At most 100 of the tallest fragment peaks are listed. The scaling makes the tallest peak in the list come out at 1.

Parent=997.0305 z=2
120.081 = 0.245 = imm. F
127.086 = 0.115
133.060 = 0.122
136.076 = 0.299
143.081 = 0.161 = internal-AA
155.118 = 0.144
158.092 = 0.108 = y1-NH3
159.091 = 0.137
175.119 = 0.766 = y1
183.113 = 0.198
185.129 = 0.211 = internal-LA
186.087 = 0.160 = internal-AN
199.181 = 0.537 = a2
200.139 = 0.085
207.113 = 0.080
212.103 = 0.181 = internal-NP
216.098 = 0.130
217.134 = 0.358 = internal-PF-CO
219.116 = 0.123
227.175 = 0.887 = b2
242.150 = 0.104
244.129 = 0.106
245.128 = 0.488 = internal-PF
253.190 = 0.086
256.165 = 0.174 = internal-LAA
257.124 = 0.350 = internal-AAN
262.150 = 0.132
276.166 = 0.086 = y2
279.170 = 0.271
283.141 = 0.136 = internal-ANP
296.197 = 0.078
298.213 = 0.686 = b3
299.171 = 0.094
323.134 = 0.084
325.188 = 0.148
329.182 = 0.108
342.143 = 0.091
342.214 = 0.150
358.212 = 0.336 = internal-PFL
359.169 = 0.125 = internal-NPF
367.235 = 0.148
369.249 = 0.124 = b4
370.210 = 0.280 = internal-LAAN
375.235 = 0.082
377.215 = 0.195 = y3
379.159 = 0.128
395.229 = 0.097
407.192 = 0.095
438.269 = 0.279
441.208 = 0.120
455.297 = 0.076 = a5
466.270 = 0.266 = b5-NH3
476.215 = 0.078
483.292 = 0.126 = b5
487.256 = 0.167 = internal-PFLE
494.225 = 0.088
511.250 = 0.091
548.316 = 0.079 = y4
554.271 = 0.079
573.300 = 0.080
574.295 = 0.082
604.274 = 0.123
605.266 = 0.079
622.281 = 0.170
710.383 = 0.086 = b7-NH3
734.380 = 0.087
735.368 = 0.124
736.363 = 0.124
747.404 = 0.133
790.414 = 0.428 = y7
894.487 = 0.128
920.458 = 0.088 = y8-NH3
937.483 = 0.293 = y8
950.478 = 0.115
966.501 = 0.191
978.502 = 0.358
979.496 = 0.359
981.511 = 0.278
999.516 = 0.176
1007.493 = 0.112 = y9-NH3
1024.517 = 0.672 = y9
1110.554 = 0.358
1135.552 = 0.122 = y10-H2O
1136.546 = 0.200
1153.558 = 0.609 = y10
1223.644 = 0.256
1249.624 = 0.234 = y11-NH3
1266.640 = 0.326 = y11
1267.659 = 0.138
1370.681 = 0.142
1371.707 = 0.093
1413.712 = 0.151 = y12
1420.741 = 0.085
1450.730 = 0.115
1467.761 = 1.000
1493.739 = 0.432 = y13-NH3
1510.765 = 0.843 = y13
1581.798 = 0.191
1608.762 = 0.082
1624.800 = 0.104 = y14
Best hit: ILAANPFLESFGNAK[Carbamyl]TTR
Probability: 0.90
Other contenders: none found
Modified residues: carbamylation on K15
Formula: C89H141N25O27
Share of listed intensity explained: 56%
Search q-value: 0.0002
From protein: Myosin (PTSG_02918, F2U3Q4)
Measured neutral mass: 1992.046 Da
Order not shown by the fragments: G12-A14

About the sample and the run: The peptides come from proteins digested with trypsin.